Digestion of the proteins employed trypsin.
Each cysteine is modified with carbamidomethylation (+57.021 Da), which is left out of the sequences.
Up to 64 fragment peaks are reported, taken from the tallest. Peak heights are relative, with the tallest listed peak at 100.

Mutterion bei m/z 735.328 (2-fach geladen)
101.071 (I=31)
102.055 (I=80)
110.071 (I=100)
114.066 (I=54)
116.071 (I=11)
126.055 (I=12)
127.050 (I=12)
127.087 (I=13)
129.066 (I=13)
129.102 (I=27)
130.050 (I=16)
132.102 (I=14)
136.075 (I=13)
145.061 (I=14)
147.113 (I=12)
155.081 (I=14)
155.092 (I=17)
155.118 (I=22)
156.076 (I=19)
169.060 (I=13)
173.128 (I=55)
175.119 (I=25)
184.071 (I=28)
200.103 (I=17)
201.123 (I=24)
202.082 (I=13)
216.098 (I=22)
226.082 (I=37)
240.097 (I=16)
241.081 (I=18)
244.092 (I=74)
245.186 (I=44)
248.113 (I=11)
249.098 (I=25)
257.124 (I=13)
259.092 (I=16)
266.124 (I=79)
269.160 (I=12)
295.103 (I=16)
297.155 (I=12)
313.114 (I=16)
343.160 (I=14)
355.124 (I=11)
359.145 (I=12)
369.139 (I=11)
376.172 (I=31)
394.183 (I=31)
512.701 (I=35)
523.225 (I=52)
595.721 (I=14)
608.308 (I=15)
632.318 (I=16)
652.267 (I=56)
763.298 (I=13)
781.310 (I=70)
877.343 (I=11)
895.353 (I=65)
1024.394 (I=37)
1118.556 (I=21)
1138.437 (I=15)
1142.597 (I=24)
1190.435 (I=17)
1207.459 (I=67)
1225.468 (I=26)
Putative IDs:
1) HQQEEENEGGSIL [confident, 99%]
Modified residues: none; Elemental formula: C59H92N18O26; Calculated monoisotopic mass: 1468.6430 Da; Share of listed intensity explained: 70%; Backbone bonds with an ion: 10 of 12; Measured neutral mass: 1468.641 Da; Cleavage: one end was not made by the enzyme; Order taken from the database: H1-Q2
Fragment annotation: 101.07 = imm(Q); 102.06 = imm(E); 110.07 = imm(H); 127.05 = int. GS-H2O; 132.10 = y1; 145.06 = int. GS; 173.13 = int. SI-CO; 184.07 = int. GGS-H2O; 201.12 = int. SI; 202.08 = int. GGS; 216.10 = int. EN-CO; 226.08 = int. EN-H2O; 241.08 = int. EE-H2O; 244.09 = int. EN; 245.19 = y2; 248.11 = b2-H2O; 249.10 = b2-NH3; 257.12 = int. QQ; 259.09 = int. EE; 266.12 = b2; 376.17 = b3-H2O; 394.18 = b3; 512.70 = b8++; 523.23 = b4; 652.27 = b5; 763.30 = b6-H2O; 781.31 = b6; 877.34 = b7-H2O; 895.35 = b7; 1024.39 = b8; 1138.44 = b10; 1207.46 = b11-H2O; 1225.47 = b11